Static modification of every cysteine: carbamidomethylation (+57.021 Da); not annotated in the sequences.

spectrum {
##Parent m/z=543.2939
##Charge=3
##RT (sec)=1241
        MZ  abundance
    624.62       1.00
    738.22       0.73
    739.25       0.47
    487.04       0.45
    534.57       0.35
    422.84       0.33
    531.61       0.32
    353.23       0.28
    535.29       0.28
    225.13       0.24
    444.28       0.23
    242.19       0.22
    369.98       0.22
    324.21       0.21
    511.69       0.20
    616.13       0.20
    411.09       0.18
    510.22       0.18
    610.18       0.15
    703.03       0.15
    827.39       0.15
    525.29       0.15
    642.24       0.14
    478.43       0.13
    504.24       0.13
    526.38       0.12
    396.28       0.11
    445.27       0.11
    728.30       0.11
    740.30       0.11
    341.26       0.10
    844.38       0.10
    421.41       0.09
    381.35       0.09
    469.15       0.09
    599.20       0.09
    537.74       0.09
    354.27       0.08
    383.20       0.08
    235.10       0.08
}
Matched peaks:
504.24 y4
738.22 y6 +PH
531.61 y9(2+) +SHV
624.62 y11(2+) +SV
225.13 b2 +(pyro)-QI
381.35 b4 +GV
396.28 b8(2+)
Peptide call: (pyro)-QIGVSVSHVPHSNRK (prob. 0.90)
PTMs: cyclisation to pyroglutamate on the N-terminus
Calculated mass: 1626.8590 Da
Share of listed intensity explained: 31%
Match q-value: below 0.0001
Protein match: Uncharacterized protein YqaP (yqaP, P45913)
Protein positions: 16-30
Order not shown by the fragments: Q1-I2, G3-V4, S5-V6, S7-H8, P10-H11, S12-K15

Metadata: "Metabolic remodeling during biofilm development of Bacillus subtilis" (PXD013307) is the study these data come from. Biological source: Bacillus subtilis subsp. subtilis NCIB 3610 = ATCC 6051 = DSM 10. Experimental condition: strain: NCIB 3610; material: pellicle biofilm cells; time: 28 h. Digestion was done with trypsin. Fragmentation by HCD. Fragment masses are of low resolution, good to about 0.5 m/z.